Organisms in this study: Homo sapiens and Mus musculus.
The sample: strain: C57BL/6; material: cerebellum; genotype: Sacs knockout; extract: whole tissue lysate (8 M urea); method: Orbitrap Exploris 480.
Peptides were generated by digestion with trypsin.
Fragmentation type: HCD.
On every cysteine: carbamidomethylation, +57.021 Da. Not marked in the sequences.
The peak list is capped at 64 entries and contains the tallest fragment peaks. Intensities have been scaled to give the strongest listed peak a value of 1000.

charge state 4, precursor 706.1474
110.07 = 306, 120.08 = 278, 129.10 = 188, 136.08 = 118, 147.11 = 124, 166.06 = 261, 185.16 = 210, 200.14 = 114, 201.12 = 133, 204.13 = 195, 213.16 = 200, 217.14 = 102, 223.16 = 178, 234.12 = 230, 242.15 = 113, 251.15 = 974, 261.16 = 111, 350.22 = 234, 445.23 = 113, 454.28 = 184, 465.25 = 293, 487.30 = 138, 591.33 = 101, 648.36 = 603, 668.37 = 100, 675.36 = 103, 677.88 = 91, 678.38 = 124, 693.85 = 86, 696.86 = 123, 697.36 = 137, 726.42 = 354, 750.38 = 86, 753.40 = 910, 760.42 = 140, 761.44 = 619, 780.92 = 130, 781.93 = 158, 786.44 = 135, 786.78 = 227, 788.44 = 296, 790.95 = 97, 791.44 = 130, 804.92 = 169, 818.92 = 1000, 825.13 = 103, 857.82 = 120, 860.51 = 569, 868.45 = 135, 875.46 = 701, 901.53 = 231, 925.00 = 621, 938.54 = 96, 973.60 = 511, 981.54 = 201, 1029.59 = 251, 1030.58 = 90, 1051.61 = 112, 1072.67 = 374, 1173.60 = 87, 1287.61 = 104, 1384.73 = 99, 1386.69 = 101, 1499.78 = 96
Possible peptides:
1. LHVDPENFRLLGNMIVIVLGHHLGK | very strong
Modified residues: none; Calculated mass: 2820.5585 Da; Explained intensity: 68%; Cleavages seen: 15 of 24; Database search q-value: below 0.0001
Interpreted peaks:
110.07 = 306 [Imm-H], 120.08 = 278 [Imm-F], 129.10 = 188 [y1-18], 136.08 = 118 [?], 147.11 = 124 [y1], 166.06 = 261 [?], 185.16 = 210 [internal IV-28], 200.14 = 114 [?], 201.12 = 133 [?], 204.13 = 195 [y2], 213.16 = 200 [internal IV], 217.14 = 102 [?], 223.16 = 178 [a2], 234.12 = 230 [?], 242.15 = 113 [?], 251.15 = 974 [b2], 261.16 = 111 [?], 350.22 = 234 [b3], 445.23 = 113 [internal LGHH], 454.28 = 184 [y4], 465.25 = 293 [b4], 487.30 = 138 [y9(2+)], 591.33 = 101 [y5], 648.36 = 603 [y6], 668.37 = 100 [?], 675.36 = 103 [?], 677.88 = 91 [y24(4+)], 678.38 = 124 [?], 693.85 = 86 [?], 696.86 = 123 [?], 697.36 = 137 [?], 726.42 = 354 [?], 750.38 = 86 [?], 753.40 = 910 [b13(2+)], 760.42 = 140 [?], 761.44 = 619 [y7], 780.92 = 130 [?], 781.93 = 158 [?], 786.44 = 135 [y21(3+)], 786.78 = 227 [y21(3+) iso1], 788.44 = 296 [?], 790.95 = 97 [?], 791.44 = 130 [?], 804.92 = 169 [?], 818.92 = 1000 [b14(2+)], 825.13 = 103 [?], 857.82 = 120 [y23(3+)], 860.51 = 569 [y8], 868.45 = 135 [?], 875.46 = 701 [b15(2+)], 901.53 = 231 [?], 925.00 = 621 [b16(2+)], 938.54 = 96 [?], 973.60 = 511 [y9], 981.54 = 201 [b17(2+)], 1029.59 = 251 [?], 1030.58 = 90 [?], 1051.61 = 112 [?], 1072.67 = 374 [y10], 1173.60 = 87 [?], 1287.61 = 104 [?], 1384.73 = 99 [?], 1386.69 = 101 [?], 1499.78 = 96 [?]